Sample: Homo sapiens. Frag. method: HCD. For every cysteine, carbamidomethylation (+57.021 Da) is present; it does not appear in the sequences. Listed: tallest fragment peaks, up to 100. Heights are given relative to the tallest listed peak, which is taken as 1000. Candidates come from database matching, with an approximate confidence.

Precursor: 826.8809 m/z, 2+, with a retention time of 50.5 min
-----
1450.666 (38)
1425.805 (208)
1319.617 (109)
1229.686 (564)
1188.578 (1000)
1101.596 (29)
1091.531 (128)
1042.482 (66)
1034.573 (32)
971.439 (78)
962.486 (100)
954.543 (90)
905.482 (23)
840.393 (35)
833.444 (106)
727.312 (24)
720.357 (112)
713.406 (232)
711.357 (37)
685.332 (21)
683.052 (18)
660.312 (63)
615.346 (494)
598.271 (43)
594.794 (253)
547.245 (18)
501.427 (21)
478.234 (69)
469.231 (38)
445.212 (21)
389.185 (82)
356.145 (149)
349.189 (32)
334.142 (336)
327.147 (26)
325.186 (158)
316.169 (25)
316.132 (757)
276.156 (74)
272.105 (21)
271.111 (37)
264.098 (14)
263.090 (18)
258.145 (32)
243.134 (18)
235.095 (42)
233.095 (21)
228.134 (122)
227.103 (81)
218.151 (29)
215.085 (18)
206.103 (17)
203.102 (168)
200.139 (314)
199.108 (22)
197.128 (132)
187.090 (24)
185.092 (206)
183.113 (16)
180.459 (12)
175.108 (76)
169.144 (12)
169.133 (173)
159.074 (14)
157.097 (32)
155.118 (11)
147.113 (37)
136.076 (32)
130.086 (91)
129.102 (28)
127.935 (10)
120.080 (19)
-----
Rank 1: TTMMPEEIELEMAK
Conf.: high
Mass error: -2.1 ppm
Share of listed intensity explained: 60%
Species: Homo sapiens
Residues the ladder does not order: E9-L10
Annotation:
mz,ion
147.11,y1+
218.15,y2+
349.19,y3+
478.23,y4+
720.36,y6+
833.44,y7+
962.49,y8+
1091.53,y9+
1188.58,y10+
594.79,y10++
1319.62,y11+
660.31,y11++
1450.67,y12+
203.10,b2+
334.14,b3+
129.10,y1-H2O+
130.09,y1-NH3+
200.14,y2-H2O+
185.09,b2-H2O+
316.13,b3-H2O+
175.11,a2+
199.11,internal-PE-CO
215.09,internal-TM-H2O
227.10,internal-PE
233.10,internal-TM
235.10,internal-MM-CO
243.13,internal-EI
263.09,internal-MM
356.15,internal-PEE
445.21,internal-LEMA
469.23,internal-PEEI
598.27,internal-PEEIE
711.36,internal-PEEIEL